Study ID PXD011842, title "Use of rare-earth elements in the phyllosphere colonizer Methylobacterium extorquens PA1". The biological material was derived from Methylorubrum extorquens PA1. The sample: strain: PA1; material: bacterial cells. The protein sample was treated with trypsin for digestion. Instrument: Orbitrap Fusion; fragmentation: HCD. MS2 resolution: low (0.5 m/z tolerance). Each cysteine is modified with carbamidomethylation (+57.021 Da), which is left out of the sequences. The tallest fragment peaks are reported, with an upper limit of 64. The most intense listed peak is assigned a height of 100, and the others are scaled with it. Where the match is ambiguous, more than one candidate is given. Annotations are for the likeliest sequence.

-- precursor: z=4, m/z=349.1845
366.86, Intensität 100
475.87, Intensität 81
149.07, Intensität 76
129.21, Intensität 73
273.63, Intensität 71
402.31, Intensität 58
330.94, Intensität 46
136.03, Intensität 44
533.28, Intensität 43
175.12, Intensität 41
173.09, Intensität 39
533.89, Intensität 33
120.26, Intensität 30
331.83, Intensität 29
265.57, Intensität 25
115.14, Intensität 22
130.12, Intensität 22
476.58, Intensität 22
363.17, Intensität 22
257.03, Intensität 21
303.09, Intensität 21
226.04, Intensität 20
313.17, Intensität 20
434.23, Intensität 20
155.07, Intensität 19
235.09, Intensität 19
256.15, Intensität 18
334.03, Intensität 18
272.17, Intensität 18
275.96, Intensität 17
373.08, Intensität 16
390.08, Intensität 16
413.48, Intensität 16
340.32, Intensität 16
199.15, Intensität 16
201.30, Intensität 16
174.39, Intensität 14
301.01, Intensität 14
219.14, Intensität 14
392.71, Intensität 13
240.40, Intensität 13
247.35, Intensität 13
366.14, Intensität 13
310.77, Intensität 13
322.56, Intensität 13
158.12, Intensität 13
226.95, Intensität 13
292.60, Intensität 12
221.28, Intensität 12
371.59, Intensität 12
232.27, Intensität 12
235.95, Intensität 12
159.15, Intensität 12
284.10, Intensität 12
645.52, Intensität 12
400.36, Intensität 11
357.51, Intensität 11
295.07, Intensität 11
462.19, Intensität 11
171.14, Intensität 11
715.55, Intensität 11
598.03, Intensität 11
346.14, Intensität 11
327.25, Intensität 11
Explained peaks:
175.12  y1 +R
390.08  y3 +NT
273.63  y4²⁺ +R
366.86  y6²⁺ +AD
402.31  y7²⁺ +A
475.87  y8²⁺ +F
533.28  y9²⁺ +D
173.09  a2
120.26  imm. F
Top candidate: TVKDFAADRNTR, probability 0.99
Molecular formula: C58H96N20O20 | Monoisotopic mass: 1392.7110 Da | Bond coverage: 7 of 11 | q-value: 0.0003 | Precursor neutral mass: 1392.709 Da